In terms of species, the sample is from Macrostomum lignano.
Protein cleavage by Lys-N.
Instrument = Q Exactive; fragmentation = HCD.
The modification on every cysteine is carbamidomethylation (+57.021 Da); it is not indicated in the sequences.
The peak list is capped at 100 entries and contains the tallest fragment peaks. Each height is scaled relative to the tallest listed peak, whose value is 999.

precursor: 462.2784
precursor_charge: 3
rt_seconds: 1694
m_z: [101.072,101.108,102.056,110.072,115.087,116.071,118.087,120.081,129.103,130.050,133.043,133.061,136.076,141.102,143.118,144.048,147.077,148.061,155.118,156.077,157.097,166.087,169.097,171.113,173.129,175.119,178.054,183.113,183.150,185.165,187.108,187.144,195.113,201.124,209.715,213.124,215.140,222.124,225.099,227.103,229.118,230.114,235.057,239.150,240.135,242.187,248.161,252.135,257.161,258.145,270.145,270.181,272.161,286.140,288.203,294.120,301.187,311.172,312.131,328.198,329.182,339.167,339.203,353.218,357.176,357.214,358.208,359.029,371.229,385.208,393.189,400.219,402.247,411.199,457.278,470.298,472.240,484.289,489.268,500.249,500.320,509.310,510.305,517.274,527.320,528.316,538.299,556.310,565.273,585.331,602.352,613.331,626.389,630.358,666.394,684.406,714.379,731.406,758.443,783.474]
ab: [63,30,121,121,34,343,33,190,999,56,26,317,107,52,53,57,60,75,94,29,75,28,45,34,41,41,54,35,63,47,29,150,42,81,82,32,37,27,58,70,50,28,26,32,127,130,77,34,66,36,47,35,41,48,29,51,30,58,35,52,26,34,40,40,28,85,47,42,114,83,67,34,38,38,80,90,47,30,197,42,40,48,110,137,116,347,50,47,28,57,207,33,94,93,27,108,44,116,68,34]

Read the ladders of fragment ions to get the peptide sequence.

The uncharged mass of the precursor at m/z 462.2784 (3+) is 1383.813 Da.

y ladder, read from the C-terminal end, beginning with water plus a proton (19.018):
y1 133.061: +114.043 = N
y? 489.268: +356.207 = an open gap
y? 602.352: +113.084 = L/I
y? 758.443: +156.091 = a gap that fits R, or G + V (order open)
Taking the last y ion from MH+ leaves 626.38 = an open gap

For the b series, read from the N-terminus and start from a proton (1.007):
b2 257.161: +256.154 = a gap that fits K + Q (order open)
b3 358.208: +101.047 = T
b4 457.278: +99.070 = V
b5 528.316: +71.038 = A
b? 684.406: +156.090 = a gap that fits R, or G + V (order open)
b? 783.474: +99.068 = V

Given the precursor mass, the b ion at 528.316 and the y ion at 758.443 break bonds that are 99.07 apart: V
Given the precursor mass, the b ion at 684.406 and the y ion at 758.443 break bonds that are 57.02 apart: G

Together the steps give [256.154 Da]TVAVGVL[356.207 Da]N, with each open stretch written as its mass. L = Leu or Ile.

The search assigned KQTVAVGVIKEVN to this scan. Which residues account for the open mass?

256.154: KQ, 256.154 by calculation
356.207: KEV, 356.206 by calculation
Calculated mass 1383.809 Da; observed 1383.813 Da.

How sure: 0.99
Explained peaks:
101.072 immonium Q
101.108 a1
102.056 immonium E
133.061 y1
239.150 b2-H2O
240.135 b2-NH3
257.161 b2
270.181 internal VAV
272.161 internal TVA
311.172 internal QTV-H2O
329.182 internal QTV
339.203 internal KEV-H2O
353.218 internal IKE-H2O
357.214 internal KEV
358.208 b3
371.229 internal IKE
400.219 internal QTVA
457.278 b4
470.298 internal VIKE
472.240 y4-NH3
489.268 y4
500.320 a5
510.305 b5-H2O
528.316 b5
585.331 y5-NH3
602.352 y5
666.394 b7-H2O
684.406 b7
758.443 y7
783.474 b8